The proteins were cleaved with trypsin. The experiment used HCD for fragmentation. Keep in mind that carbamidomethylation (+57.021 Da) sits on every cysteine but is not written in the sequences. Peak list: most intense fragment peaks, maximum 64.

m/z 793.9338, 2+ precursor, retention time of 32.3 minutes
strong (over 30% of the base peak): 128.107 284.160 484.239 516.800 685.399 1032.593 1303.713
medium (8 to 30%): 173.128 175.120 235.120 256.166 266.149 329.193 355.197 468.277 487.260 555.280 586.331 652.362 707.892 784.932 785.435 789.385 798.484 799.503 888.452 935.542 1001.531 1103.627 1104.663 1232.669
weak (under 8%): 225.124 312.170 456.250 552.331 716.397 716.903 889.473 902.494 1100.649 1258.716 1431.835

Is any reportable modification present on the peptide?
Yes, the peptide is modified: acetylation on the N-terminus.

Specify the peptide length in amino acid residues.
15 amino acid residues.

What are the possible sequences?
{"(+42.01)-LQAEAPHIVVGTPGR": "confident"}

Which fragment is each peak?
128.107 is a1, 175.120 is y1, 235.120 is internal-PH, 256.166 is a2, 266.149 is b2-H2O, 284.160 is b2, 312.170 is y3-NH3, 329.193 is y3, 355.197 is b3, 468.277 is y9 2+, 484.239 is b4, 487.260 is y5, 516.800 is y10 2+, 555.280 is b5, 586.331 is y6, 652.362 is y13 2+, 685.399 is y7, 716.397 is y14 2+, 716.903 is y14 2+ iso1, 784.932 is parent-H2O 2+, 785.435 is parent-H2O 2+ iso1, 789.385 is b7, 798.484 is y8, 935.542 is y9, 1001.531 is b9, 1032.593 is y10, 1103.627 is y11, 1232.669 is y12, 1303.713 is y13

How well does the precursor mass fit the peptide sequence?
That is an error of -2.9 ppm, since the calculated m/z is 793.9361.

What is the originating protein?
Eukaryotic initiation factor 4A-II (EIF4A2, Q14240), residues 148 to 162.

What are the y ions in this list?
y1, y3, y5, y6, y7, y8, y9, y10, y11, y12, y13 and y14.

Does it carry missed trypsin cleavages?
None.